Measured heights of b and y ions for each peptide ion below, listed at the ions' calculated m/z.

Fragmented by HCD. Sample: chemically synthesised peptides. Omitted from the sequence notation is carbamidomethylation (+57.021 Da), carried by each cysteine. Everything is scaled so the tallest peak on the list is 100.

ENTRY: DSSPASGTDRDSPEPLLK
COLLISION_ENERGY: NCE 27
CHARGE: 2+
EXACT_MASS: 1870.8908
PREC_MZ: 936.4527
m/z  интенсивность  отнесение
878.9392  100  y_17++
470.3337  45  y_4
1402.5717  42  b_14
791.9072  38  y_15++
1089.4443  26  b_11
783.4611  22  y_7
806.8579  20  b_16++
863.4000  20  b_17++
835.4232  14  y_16++
260.1969  12  y_2
750.3159  10  b_15++
1054.5891  10  y_9
1612.7085  10  b_16
147.1128  9  y_1
1176.4763  9  b_12
1725.7926  8  b_17
696.4291  6  y_6
701.7895  6  b_14++
1327.6852  6  y_12
707.8622  5  y_13++
664.3463  2  y_12++
818.3163  2  b_9
974.4174  2  b_10
387.1510  1  b_4
458.1881  1  b_5
545.2202  1  b_6
1414.7173  1  y_13
1582.8071  1  y_15

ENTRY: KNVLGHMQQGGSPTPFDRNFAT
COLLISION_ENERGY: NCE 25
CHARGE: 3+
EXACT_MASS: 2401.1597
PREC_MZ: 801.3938
m/z  интенсивность  отнесение
619.3090  100  b_12++
967.4632  95  y_8
718.3592  60  b_14++
1165.5636  60  y_10
583.2855  57  y_10++
484.2352  49  y_8++
518.7715  37  b_9++
575.7929  26  b_11++
1237.6106  26  b_12
547.2822  20  b_10++
454.7422  19  b_8++
1137.5397  19  y_21++
780.4185  18  b_7
649.3780  16  b_6
908.4771  15  b_8
974.4420  14  y_18++
1068.5109  13  y_9
608.3151  12  y_5
723.3420  12  y_6
342.2136  11  b_3
455.2976  11  b_4
667.8353  10  b_13++
1080.5182  10  y_20++
120.0655  9  y_1
626.8015  9  y_11++
1033.0052  9  b_19++
1030.9840  8  y_19++
1106.5394  8  b_20++
1142.0580  8  b_21++
1366.6385  8  y_13
191.1026  7  y_2
325.1927  6  b_6++
870.4105  6  y_7
945.9312  6  y_17++
1036.5356  6  b_9
1150.5786  6  b_11
512.3191  5  b_5
840.4197  5  b_16++
1252.5957  5  y_11
1309.6172  5  y_12
243.1452  4  b_2
534.7591  4  y_9++
877.4017  4  y_16++
897.9332  4  b_17++
747.8522  3  y_14++

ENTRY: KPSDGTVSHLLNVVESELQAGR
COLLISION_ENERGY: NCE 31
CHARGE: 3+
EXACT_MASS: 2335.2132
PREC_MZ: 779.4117
m/z  интенсивность  отнесение
988.5058  100  y_9
455.2249  83  b_9++
625.3304  78  b_12++
889.4374  77  y_8
1201.6172  65  y_11
511.7669  63  b_10++
760.3948  46  y_7
674.8646  44  b_13++
1314.7012  40  y_12
568.3090  34  b_11++
772.3835  29  b_8
1087.5742  28  y_10
909.4424  23  b_9
1104.5664  21  y_21++
544.3202  17  y_5
226.1550  11  b_2
724.3988  11  b_14++
1427.7853  11  y_13
673.3628  10  y_6
1056.0400  10  y_20++
431.2361  9  y_4
175.1190  8  y_1
685.3515  8  b_7
1022.5266  8  b_10
303.1775  6  y_3
788.9201  5  b_15++
232.1404  4  y_2
428.2140  4  b_4
953.4995  4  b_18++
782.9257  3  y_14++
955.0105  3  y_18++
313.1870  2  b_3
586.2831  2  b_6
896.9574  2  b_17++
926.4998  2  y_17++
1012.5240  2  y_19++
1135.6106  2  b_11
1249.6536  2  b_12
1651.8762  2  y_15

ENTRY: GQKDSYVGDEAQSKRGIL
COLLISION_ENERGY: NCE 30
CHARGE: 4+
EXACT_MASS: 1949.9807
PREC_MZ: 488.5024
m/z  интенсивность  отнесение
587.3148  100  y_11++
679.3046  22  b_6
636.8489  19  y_12++
501.2906  16  y_9++
558.8040  10  y_10++
436.7693  8  y_8++
673.4355  8  y_6
516.2413  5  b_5
801.4941  4  y_7
132.1019  3  y_1
508.2668  3  y_14+++
186.0873  2  b_2
340.1559  2  b_6++
401.2507  2  y_7++
429.2092  2  b_4
458.3085  2  y_4
586.4035  2  y_5
589.3075  2  y_16+++
872.5312  2  y_8
424.9017  1  y_12+++
479.2562  1  y_13+++

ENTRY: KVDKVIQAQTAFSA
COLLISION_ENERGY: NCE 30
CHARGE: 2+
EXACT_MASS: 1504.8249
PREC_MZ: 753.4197
m/z  интенсивность  отнесение
591.8457  100  b_11++
1182.6841  98  b_11
177.0870  78  y_2
683.4450  77  b_6
324.1554  75  y_3
811.5036  56  b_7
1010.5993  54  b_9
556.3271  48  b_10++
570.3610  48  b_5
665.3799  47  b_12++
882.5407  39  b_8
343.1976  37  b_3
471.2926  32  b_4
708.8959  31  b_13++
1111.6470  30  b_10
496.2402  23  y_5
1329.7526  23  b_12
505.8033  22  b_9++
823.3945  13  y_8
228.1707  10  b_2